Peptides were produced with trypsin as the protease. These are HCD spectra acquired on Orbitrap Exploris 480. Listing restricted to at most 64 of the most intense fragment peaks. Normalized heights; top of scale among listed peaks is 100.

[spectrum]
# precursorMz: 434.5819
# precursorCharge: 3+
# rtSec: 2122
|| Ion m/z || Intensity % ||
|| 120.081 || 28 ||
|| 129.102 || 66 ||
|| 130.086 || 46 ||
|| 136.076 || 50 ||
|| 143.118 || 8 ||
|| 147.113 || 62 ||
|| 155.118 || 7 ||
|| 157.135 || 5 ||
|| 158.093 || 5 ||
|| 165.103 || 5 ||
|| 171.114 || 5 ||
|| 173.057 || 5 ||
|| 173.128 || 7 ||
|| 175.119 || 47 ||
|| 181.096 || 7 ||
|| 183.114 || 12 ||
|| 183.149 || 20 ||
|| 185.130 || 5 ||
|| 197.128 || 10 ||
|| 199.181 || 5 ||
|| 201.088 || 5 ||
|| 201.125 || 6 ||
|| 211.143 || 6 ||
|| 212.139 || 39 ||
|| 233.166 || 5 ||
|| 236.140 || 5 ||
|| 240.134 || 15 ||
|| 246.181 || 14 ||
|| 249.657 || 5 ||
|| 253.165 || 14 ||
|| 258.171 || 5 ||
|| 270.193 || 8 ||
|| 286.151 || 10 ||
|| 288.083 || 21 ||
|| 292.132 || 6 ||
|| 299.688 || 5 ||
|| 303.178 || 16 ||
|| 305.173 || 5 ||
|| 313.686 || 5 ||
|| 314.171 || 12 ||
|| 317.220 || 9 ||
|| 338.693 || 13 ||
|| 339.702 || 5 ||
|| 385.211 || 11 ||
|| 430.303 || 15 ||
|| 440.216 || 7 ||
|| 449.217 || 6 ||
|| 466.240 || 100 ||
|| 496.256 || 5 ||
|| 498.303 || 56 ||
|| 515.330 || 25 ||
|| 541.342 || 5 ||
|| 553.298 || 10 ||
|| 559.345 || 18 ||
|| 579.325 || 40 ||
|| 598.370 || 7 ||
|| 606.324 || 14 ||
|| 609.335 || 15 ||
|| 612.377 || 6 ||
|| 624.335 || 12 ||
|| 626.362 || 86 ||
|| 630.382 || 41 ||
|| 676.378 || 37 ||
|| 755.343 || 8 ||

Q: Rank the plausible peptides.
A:
* LRLDQPLYQR, probability 0.99

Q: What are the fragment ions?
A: 466.240 [y3+] | 626.362 [b5+] | 498.303 [b4+] | 136.076 [Y immonium] | 175.119 [y1+] | 579.325 [y4+] | 676.378 [y5+] | 183.149 [internal-PL-CO] | 303.178 [y2+] | 609.335 [b5-NH3+] | 253.165 [b2-NH3+] | 338.693 [y5++] | 286.151 [y2-NH3+] | 270.193 [b2+] | 598.370 [a5+] | 211.143 [internal-PL] | 449.217 [y3-NH3+] | 305.173 [b5-NH3++] | 249.657 [b4++] | 158.093 [y1-NH3+] | 313.686 [b5++]

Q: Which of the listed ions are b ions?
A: b2, b4 and b5.

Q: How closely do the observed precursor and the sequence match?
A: Theory gives m/z 434.5823; the error is then -1.0 ppm.

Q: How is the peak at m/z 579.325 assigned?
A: m/z 579.325 is due to y4+, that is, the last 4 residues (LYQR), charge 1+.